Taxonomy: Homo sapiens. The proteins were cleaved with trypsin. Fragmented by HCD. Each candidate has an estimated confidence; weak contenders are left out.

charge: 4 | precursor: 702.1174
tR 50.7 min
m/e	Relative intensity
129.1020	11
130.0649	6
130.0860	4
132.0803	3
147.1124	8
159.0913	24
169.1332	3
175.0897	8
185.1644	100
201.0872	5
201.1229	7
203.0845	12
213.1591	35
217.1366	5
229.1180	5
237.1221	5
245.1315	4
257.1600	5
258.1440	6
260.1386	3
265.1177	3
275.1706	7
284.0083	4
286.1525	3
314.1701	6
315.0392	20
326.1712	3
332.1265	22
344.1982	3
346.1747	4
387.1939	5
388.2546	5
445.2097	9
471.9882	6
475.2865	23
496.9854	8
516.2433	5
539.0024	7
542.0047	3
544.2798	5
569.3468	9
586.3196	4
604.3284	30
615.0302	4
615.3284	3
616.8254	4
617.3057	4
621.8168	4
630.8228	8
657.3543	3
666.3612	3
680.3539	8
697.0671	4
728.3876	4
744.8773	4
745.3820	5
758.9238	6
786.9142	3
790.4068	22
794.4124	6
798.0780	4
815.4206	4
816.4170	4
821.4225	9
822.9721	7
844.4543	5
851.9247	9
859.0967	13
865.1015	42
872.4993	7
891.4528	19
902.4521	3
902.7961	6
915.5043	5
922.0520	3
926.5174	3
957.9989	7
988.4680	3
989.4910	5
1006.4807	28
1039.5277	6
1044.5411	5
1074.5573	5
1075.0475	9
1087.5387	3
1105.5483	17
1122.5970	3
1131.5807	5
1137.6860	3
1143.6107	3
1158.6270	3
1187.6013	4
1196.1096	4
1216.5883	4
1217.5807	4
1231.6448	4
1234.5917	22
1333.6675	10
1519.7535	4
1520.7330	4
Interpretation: VIMAELATKNSKWVEVDTWESLQK
Estimated confidence: firm, 99%
Chemical formula: C126H201N31O39S | Precursor mass error: -0.5 ppm | Species: Homo sapiens | Precursor neutral mass: 2804.440 Da
Matched peaks: y1-H2O 129.1020; y1-NH3 130.0860; y1 147.1124; imm(W) 159.0913; int(MA-CO) 175.0897; a2 185.1644; int(AE) 201.0872; int(SL) 201.1229; int(MA) 203.0845; b2 213.1591; int(IM-CO) 217.1366; int(VE) 229.1180; int(IM) 245.1315; y2-H2O 257.1600; y2-NH3 258.1440; y2 275.1706; int(WV) 286.1525; int(AEL) 314.1701; int(MAE) 332.1265; b3 344.1982; y6-NH3²⁺ 387.1939; y3 388.2546; int(IMAE) 445.2097; y4 475.2865; int(WESL) 516.2433; b5 544.2798; y5-H2O 586.3196; y5 604.3284; y6 790.4068; y13-H2O²⁺ 815.4206; y21³⁺ 821.4225; y22³⁺ 865.1015; y7 891.4528; y23³⁺ 902.7961; b17²⁺ 957.9989; y8-H2O 988.4680; y8 1006.4807; y17²⁺ 1039.5277; y18²⁺ 1075.0475; y9-H2O 1087.5387; y9 1105.5483; y19²⁺ 1131.5807; y20-NH3²⁺ 1187.6013; y20²⁺ 1196.1096; y10-H2O 1216.5883; y10 1234.5917; y11 1333.6675